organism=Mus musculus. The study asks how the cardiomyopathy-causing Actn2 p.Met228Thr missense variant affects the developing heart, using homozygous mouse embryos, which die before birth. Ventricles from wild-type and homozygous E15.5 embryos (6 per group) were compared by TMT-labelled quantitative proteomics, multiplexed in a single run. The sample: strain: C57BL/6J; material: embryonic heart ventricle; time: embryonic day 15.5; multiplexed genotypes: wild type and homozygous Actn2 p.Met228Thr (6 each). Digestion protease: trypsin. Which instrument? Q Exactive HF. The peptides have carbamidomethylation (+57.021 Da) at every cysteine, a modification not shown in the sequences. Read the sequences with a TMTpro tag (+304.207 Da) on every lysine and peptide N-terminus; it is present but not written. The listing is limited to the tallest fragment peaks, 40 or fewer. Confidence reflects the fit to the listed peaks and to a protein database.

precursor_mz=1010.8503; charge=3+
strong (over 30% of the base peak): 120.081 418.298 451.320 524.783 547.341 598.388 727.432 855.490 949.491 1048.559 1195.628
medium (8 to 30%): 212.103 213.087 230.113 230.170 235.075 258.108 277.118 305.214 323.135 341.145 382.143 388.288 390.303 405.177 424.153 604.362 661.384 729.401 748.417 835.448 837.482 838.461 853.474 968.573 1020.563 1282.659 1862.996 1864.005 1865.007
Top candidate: IEGGSSNVFSM(+15.99)FEQTQIQEFK
Conf.: 0.99
Molecular formula: C122[13C]14H210N28[15N]4O43S
Calculated monoisotopic mass: 3029.5301 Da
Precursor error: -0.4 ppm
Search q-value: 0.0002
Observed mass: 3029.529 Da
Residues whose order the peaks leave open: M11-Q16
Ions assigned: 120.081 = imm. F; 212.103 = QT-H2O internal; 230.113 = QT internal; 235.075 = SM(+15.99) internal; 258.108 = EQ internal; 277.118 = FE internal; 305.214 = whole tag; 382.143 = FSM(+15.99) internal; 390.303 = a1; 405.177 = FEQ internal; 418.298 = b1; 424.153 = M(+15.99)FE internal; 451.320 = y1; 547.341 = b2; 598.388 = y2; 604.362 = b3; 661.384 = b4; 727.432 = y3; 748.417 = b5; 835.448 = b6; 837.482 = y4-H2O; 838.461 = y4-NH3; 855.490 = y4; 949.491 = b7; 968.573 = y5; 1020.563 = a8; 1048.559 = b8; 1195.628 = b9; 1282.659 = b10